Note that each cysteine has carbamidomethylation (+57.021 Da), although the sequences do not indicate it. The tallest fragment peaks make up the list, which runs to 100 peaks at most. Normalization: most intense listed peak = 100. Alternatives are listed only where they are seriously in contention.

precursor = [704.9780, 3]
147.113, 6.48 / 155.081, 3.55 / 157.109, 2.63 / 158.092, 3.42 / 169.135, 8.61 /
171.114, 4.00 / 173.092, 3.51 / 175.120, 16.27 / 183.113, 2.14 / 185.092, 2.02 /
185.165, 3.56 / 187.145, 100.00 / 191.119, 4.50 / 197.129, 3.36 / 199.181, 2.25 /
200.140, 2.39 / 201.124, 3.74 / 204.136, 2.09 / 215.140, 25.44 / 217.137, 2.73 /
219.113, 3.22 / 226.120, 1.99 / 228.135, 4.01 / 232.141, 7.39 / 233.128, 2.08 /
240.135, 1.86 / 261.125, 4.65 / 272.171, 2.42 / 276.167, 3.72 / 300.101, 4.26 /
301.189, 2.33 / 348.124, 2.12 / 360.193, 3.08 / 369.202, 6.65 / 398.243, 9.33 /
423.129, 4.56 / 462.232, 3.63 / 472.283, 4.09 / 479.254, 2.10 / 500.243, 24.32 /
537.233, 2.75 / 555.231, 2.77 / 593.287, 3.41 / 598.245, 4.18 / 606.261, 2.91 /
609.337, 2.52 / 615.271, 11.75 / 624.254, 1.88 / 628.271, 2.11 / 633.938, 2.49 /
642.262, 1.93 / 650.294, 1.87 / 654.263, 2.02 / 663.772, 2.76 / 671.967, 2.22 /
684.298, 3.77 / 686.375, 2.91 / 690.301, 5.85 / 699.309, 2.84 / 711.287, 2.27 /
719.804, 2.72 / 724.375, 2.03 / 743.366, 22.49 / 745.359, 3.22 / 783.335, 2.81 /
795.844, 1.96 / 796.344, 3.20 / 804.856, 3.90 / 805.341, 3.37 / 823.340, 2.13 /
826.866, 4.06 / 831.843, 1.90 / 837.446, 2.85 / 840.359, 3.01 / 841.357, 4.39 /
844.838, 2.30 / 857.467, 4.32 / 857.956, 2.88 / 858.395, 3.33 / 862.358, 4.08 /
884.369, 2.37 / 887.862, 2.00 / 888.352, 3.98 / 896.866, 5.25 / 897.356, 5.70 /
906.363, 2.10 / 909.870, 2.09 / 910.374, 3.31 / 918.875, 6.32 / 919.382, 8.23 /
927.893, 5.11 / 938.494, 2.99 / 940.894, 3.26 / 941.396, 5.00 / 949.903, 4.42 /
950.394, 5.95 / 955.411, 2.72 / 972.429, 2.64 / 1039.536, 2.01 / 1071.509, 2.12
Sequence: no reliable match
Neutral mass: 2111.912 Da

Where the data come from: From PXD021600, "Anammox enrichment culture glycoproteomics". Species in the dataset: Candidatus Kuenenia stuttgartensis and Candidatus Brocadia sapporoensis. Sample details: material: enrichment culture biomass. Digestion was done with trypsin. Instrument: Q Exactive (fragmentation by HCD).